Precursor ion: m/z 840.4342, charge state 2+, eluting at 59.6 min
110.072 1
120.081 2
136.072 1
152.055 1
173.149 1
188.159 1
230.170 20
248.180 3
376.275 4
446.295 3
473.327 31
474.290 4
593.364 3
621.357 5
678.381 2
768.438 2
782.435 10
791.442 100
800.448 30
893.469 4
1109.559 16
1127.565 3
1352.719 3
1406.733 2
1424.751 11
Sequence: (tmt)-PFFGNTFS(ph)PK(tmt) (prob. 0.99)
Mods: a TMT 6/10/11-plex tag on the N-terminus, phosphorylation on S8 and a TMT 6/10/11-plex tag on K10 | Chemical formula: C72[13C]8H117N14[15N]2O21P | Calculated monoisotopic mass: 1678.8526 Da | Error: +0.7 ppm | Intensity explained: 73% | Bonds covered: 6 of 9 | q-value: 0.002 | Species: Homo sapiens | Residues the ladder does not order: P1-F2, N5-T6, F7-S8
Peaks accounted for:
376.275  y1
473.327  y2
474.290  b2
621.357  b3
678.381  b4
893.469  b6
1109.559  b8-H3PO4
446.295  a2
593.364  a3
791.442  precursor-H3PO4(2+)
120.081  imm. F
230.170  tag ion

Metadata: The sample was taken from Homo sapiens. H1155 cells treated 3 h with 1 µM drug or DMSO; TMT 6-plex labelling, basic pH reversed-phase fractionation into 12 fractions, IMAC phosphopeptide enrichment; nano C18 LC, 120 min gradient, Q Exactive Plus data-dependent MS/MS. Conditions of this sample: strain: NCI-H1155; material: cells; health: lung cancer cell line; dose: 1 µM; time: 3 h; extract: IMAC phosphopeptide enrichment; tmt channels: DMSO vehicle, foretinib, cabozantinib (duplicates each). Proteins were subjected to digestion with trypsin.